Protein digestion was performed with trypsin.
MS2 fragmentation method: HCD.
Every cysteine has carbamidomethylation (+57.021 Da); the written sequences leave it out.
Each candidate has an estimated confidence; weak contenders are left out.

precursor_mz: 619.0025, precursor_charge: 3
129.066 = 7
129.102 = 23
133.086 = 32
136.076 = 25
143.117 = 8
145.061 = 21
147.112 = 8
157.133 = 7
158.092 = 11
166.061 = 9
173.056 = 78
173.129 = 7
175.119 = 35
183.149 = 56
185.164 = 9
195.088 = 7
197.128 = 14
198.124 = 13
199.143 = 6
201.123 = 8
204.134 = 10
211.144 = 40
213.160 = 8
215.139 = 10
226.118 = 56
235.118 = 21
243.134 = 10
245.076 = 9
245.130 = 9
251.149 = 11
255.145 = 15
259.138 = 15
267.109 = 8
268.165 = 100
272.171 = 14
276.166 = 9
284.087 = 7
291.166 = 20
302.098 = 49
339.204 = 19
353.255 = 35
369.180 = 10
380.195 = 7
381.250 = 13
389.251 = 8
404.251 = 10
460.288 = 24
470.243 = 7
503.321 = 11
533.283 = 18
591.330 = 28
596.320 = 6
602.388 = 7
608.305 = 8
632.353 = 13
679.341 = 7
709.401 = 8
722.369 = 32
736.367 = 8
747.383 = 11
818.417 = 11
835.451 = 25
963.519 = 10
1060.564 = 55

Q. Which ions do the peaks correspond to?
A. 175.119 y(1) | 276.166 y(2) | 389.251 y(3) | 460.288 y(4) | 591.330 y(5) | 722.369 y(6) | 835.451 y(7) | 963.519 y(8) | 1060.564 y(9) | 173.056 b(2) | 302.098 b(3) | 158.092 y(1)-NH3 | 259.138 y(2)-NH3 | 284.087 b(3)-H2O | 145.061 a(2) | 268.165 int. PLG | 339.204 int. IPQ | 381.250 int. LPLG | 470.243 int. PQLM

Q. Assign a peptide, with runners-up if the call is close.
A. {"GDELPLGIPQLMMALTR": "90%"}

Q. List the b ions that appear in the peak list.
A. b2 and b3.

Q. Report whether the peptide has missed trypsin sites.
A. Zero missed sites.

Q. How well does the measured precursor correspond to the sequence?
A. theoretical_mz=618.9987; error=+6.1 ppm.